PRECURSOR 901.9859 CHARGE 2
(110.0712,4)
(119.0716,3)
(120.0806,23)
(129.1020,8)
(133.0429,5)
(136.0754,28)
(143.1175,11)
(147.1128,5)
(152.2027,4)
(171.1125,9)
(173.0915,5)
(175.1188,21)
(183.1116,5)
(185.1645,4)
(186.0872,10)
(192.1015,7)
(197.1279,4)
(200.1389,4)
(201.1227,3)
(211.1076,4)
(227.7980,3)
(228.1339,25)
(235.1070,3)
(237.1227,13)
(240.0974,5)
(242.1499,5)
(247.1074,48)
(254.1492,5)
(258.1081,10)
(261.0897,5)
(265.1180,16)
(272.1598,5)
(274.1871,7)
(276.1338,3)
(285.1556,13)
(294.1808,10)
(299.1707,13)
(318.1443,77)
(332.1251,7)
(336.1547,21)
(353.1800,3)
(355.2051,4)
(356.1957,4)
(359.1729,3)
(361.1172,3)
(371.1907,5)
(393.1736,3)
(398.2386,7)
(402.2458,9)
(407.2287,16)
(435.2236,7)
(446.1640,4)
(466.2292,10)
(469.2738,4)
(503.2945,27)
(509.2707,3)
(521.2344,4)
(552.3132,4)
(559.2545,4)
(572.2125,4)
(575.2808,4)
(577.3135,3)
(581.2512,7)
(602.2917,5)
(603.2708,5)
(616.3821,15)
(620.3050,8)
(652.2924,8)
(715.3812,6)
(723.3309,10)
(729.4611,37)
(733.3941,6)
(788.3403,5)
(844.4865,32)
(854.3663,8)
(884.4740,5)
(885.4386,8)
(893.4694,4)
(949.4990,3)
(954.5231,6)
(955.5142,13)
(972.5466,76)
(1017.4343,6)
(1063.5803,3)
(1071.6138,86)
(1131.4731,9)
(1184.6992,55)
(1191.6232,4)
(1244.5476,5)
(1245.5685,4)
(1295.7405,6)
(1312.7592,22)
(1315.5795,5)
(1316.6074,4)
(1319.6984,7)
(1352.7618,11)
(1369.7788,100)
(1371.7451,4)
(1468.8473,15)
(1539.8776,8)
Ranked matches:
#1 EQLIQELQELLQYR | strong
Modified residues: none
Chemical formula: C80H131N21O26
Mass error: -0.1 ppm
Share of listed intensity explained: 7%
Cleavages seen: 6 of 13
Organism: Mus musculus
Neutral mass: 1801.957 Da
Peaks accounted for:
- imm Y, 136.0754
- y1, 175.1188
- b2, 258.1081
- y10, 1319.6984
- b2-H2O, 240.0974
- b3, 371.1907
- p-NH3²⁺, 893.4694
- y9, 1191.6232
- b3-H2O, 353.1800
- y7, 949.4990
Probable co-eluting peptide: YTAVGQLVQDLLTQVR [z=2] - b2 265.1180, y2 274.1871, b3 336.1547, y3 402.2458, b4 435.2236, y4 503.2945, b6 620.3050, y6 729.4611, y7 844.4865, y8 972.5466, y9 1071.6138, y10 1184.6992, y11 1312.7592, y12 1369.7788, y13 1468.8473, y14 1539.8776

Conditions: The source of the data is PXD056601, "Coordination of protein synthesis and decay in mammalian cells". This one is from Mus musculus. The proteins underwent trypsin digestion. The spectra come from Orbitrap Exploris 480, and fragmentation was by HCD.